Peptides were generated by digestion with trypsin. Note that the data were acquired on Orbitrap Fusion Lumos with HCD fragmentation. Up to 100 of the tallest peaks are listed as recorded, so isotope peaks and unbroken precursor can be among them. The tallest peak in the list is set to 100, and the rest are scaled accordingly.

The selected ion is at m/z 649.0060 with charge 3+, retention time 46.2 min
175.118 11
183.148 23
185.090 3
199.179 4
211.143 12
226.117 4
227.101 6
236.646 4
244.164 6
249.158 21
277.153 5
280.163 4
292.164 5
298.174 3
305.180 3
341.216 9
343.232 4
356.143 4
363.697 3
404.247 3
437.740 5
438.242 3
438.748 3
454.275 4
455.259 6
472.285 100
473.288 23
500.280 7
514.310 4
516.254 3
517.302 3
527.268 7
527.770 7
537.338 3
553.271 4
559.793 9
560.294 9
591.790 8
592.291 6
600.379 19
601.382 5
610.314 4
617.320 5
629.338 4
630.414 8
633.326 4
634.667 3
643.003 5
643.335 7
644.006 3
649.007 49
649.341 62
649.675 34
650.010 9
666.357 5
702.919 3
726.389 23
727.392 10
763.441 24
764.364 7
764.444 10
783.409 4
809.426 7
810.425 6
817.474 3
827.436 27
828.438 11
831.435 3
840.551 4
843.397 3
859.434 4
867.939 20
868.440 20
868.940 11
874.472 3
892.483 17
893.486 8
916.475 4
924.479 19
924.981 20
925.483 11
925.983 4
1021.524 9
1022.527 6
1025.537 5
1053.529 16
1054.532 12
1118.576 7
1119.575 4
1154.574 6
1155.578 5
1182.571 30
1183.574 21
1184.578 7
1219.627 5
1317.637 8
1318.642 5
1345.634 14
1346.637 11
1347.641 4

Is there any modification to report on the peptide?
No modification to report.

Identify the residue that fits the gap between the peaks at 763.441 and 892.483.
Gap of 129.042 observed, consistent with residue mass 129.043 for glutamate (E).

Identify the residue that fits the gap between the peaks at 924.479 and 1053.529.
Gap 129.050: glutamate (E), residue mass 129.043.

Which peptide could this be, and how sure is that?
PLFRPDTPEEYKPTVR (very strong, 99%)

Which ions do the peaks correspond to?
175.118 y(1)
183.148 a(2)
211.143 b(2)
227.101 int(PE)
236.646 y(4)^2+
280.163 int(PTV-H2O)
292.164 int(YK)
298.174 int(PTV)
356.143 int(PEE)
363.697 b(6)^2+
437.740 y(7)-H2O^2+
438.242 y(7)-H2O^2+ isotope
438.748 y(7)-H2O^2+ 2nd isotope
454.275 y(4)-H2O
455.259 y(4)-NH3
472.285 y(4)
473.288 y(4) isotope
514.310 b(4)
516.254 int(FRPD)
527.268 b(9)^2+
527.770 b(9)^2+ isotope
559.793 y(9)^2+
560.294 y(9)^2+ isotope
591.790 b(10)^2+
592.291 b(10)^2+ isotope
600.379 y(5)
601.382 y(5) isotope
610.314 y(10)^2+
643.003 prec-H2O^3+
643.335 prec-NH3^3+
649.007 prec^3+
649.341 prec^3+ isotope
649.675 prec^3+ 2nd isotope
650.010 prec^3+ 3rd isotope
726.389 b(6)
727.392 b(6) isotope
763.441 y(6)
764.444 y(6) isotope
809.426 b(7)-H2O
810.425 b(7)-H2O isotope
827.436 b(7)
828.438 b(7) isotope
859.434 y(14)-NH3^2+
867.939 y(14)^2+
868.440 y(14)^2+ isotope
868.940 y(14)^2+ 2nd isotope
874.472 y(7)-H2O
892.483 y(7)
893.486 y(7) isotope
924.479 b(8)
925.483 b(8) isotope
1021.524 y(8)
1022.527 y(8) isotope
1025.537 a(9)
1053.529 b(9)
1054.532 b(9) isotope
1118.576 y(9)
1119.575 y(9) isotope
1154.574 a(10)
1155.578 a(10) isotope
1182.571 b(10)
1183.574 b(10) isotope
1184.578 b(10) 2nd isotope
1219.627 y(10)
1317.637 a(11)
1318.642 a(11) isotope
1345.634 b(11)
1346.637 b(11) isotope
1347.641 b(11) 2nd isotope

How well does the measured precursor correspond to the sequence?
The error is -7.4 ppm relative to the theoretical m/z of 649.0108.

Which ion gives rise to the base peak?
What appears at m/z 472.285 is y(4), namely the last 4 residues (PTVR), charge 1+.